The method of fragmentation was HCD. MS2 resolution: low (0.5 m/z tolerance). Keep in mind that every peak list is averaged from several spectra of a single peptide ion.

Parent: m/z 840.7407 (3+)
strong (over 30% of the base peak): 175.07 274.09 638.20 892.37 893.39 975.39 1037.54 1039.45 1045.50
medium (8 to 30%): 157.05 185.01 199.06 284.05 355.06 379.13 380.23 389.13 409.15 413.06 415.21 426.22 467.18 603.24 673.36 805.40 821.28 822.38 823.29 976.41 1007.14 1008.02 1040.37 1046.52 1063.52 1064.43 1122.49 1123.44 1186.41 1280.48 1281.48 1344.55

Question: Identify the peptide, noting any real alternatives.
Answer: QPLSPPALSGDLGTFM(ox)SW(ox)VDDVR (0.99)

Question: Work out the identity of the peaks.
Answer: 175.07 (y1), 274.09 (y2), 389.13 (y3), 603.24 (y5), 805.40 (y6), 892.37 (y7), 1039.45 (y8), 1186.41 (y9), 1344.55 (y11), 426.22 (b4), 1063.52 (b11), 157.05 (y1-H2O), 409.15 (b4-NH3), 1045.50 (b11-H2O), 893.39 (y7 isotope), 1040.37 (y8 isotope), 1046.52 (b11-H2O isotope), 1064.43 (b11 isotope)

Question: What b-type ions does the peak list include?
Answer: b4 and b11.

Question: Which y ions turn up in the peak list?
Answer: y1, y2, y3, y5, y6, y7, y8, y9 and y11.